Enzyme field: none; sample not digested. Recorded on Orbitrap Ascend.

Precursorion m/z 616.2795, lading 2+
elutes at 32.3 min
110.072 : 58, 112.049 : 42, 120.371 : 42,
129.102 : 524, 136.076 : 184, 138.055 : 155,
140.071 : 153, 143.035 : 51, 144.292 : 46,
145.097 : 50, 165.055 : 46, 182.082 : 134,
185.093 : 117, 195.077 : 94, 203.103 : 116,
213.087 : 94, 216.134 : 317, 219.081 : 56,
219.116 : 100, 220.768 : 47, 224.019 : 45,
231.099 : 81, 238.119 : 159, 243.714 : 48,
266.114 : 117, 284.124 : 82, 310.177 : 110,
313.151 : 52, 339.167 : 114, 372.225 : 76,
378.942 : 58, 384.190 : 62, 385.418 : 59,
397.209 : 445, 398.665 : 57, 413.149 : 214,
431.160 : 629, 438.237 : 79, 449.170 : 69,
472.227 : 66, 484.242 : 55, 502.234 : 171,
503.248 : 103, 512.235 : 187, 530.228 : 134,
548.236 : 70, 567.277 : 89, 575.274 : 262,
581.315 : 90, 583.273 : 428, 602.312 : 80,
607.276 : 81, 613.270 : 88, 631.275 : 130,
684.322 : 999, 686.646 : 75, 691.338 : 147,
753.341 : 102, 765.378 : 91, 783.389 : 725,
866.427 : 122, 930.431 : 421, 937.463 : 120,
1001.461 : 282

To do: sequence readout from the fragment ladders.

At charge 2+, a precursor m/z of 616.2795 gives a neutral mass of 1230.544 Da.

The y-ion series, read from the C-terminus, with a start of 19.018 (water plus a proton):
y1 182.082: +163.064 = Y
y2 310.177: +128.095 = K
y3 397.209: +87.032 = S
y4 512.235: +115.026 = D
y5 583.273: +71.038 = A
y6 684.322: +101.049 = T
y7 783.389: +99.067 = V
y8 930.431: +147.042 = M(+15.99)
y9 1001.461: +71.030 = A
From the last y ion to the whole peptide (MH+): 230.09 = a gap, perhaps E + T, or M + V

Starting from a proton (1.007), the b series reads from the N-terminus:
b2 231.099: +230.092 = a gap, perhaps E + T, or M + V
b4 449.170: +218.071 = a gap, perhaps A + M(+15.99), or M + S
b5 548.236: +99.066 = V

What the steps support is {230.092}AM[+15.9949]VTADSKY; they leave the rest open.

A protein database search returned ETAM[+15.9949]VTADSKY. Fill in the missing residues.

ET accounts for the 230.092 gap (calc. 230.090).
The whole peptide comes to 1230.544 Da, against 1230.544 measured.

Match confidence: very high
Ions assigned: y1 (182.08); y2 (310.18); y3 (397.21); y4 (512.24); y5 (583.27); y6 (684.32); y7 (783.39); y8 (930.43); y9 (1001.46); b2 (231.10); b4 (449.17); b5 (548.24); y7-H2O (765.38); y8-CH4SO (866.43); y9-CH4SO (937.46); b2-H2O (213.09); b3-H2O (284.12); b4-H2O (431.16); b5-CH4SO (484.24); b5-H2O (530.23); b6-H2O (631.28); a2 (203.10); parent-H2O++ (607.28); int(SK) (216.13); int(AM[+15.9949]) (219.08); imm. Y (136.08)